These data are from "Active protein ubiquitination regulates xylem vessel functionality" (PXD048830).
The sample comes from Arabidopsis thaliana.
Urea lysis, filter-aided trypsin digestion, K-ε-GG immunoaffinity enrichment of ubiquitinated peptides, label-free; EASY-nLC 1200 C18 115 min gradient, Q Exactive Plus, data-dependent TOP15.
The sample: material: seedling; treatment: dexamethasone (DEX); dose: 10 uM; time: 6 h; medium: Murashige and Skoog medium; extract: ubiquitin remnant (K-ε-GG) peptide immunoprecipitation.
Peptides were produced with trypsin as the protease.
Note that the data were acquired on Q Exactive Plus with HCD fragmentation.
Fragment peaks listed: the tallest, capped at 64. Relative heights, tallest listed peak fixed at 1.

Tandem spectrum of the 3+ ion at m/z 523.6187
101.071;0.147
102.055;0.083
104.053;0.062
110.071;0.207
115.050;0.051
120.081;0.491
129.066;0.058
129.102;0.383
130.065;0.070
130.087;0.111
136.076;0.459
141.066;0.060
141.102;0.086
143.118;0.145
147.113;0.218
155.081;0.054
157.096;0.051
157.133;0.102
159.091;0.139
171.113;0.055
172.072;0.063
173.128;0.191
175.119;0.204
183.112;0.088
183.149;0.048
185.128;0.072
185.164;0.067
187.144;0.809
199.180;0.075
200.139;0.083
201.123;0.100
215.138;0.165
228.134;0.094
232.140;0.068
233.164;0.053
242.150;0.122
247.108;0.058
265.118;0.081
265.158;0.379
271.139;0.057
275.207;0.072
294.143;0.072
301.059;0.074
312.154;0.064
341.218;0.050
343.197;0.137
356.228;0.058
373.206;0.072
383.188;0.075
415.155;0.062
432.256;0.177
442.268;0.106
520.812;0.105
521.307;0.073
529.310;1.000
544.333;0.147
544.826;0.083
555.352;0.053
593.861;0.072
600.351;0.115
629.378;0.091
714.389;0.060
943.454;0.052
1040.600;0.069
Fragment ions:
175.119,y1+ +R
432.256,y4+ +GSI
529.310,y5+ +P
265.158,y5++
600.351,y6+ +A
714.389,y7+ +N
943.454,y10+ +GDG
215.138,b2+ +TI
343.197,b3+ +Q
442.268,b4+ +V
555.352,b5+ +L
187.144,a2+
242.150,LAG internal
341.218,IQV internal
101.071,Imm-Q
Best hit: TIQVLAGDGNAPGSIR
Assignment confidence: almost certain, 99%
Calculated mass: 1567.8318 Da; Intensity explained: 40%; Backbone bonds with an ion: 10 of 15; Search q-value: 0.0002; Neutral mass: 1567.834 Da